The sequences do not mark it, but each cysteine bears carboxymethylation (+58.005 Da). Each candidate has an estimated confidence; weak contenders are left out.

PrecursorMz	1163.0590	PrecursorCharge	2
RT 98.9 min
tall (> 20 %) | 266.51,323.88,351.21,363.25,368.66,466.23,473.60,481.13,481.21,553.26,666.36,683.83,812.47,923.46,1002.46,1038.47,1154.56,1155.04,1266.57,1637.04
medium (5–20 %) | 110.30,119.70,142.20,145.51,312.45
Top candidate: ATQDSDTVKLEVDQELSN(+0.98)GFK [90%]
Mods: deamidation on N18
Precursor error: +0.6 ppm
Intensity explained: 50%
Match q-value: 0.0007
Protein match: Torsin-1A-interacting protein 1 (TOR1AIP1, Q5JTV8)
Position in protein: 450-470
Observed mass: 2324.103 Da
Order not fixed by the main ion series: A1-L10, E11-V12, Q14-E15, G19-K21
What each peak is:
351.21 y3
466.23 y4
553.26 y5
666.36 y6
923.46 y8
1038.47 y9
1154.56 p-NH3²⁺
1266.57 y11

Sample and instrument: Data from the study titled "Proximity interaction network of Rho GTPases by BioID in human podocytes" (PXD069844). Organism of origin: Homo sapiens. Recorded for this sample: material: immortalized podocytes, streptavidin pulldown; treatment: BioID bait Cdc42; genotype: wild type. Enzymatic digestion was performed using trypsin. Instrument of acquisition: Orbitrap Fusion.